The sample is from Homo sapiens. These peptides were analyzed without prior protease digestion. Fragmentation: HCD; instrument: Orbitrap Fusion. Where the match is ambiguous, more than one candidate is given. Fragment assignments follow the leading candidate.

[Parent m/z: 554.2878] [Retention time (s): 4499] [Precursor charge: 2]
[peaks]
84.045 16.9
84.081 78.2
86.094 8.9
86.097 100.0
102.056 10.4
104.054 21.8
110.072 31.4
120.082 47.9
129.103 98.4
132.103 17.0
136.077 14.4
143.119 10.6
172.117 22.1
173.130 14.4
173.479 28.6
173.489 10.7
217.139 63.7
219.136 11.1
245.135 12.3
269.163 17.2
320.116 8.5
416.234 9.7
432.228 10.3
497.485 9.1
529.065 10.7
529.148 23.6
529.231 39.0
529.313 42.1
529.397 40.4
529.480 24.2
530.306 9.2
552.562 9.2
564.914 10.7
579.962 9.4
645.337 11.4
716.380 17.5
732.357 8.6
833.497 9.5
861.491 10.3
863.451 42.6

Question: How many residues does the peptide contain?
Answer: Residues: 9.

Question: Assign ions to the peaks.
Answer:
immonium K-NH3	84.081
immonium L/I	86.097
immonium M	104.054
immonium H	110.072
immonium F	120.082
y1	132.103
a2	217.139
b2	245.135
y2	269.163
y3	416.234
y7++	432.228
y6	716.380
y7	863.451

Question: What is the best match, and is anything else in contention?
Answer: MLFGKDFHL, 99%

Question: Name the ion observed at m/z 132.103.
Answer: m/z 132.103 is identified as y1, representing the last residue (L), charge 1+.

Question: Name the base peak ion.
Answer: That peak, m/z 86.097, is immonium L/I: the immonium ion of leucine or isoleucine.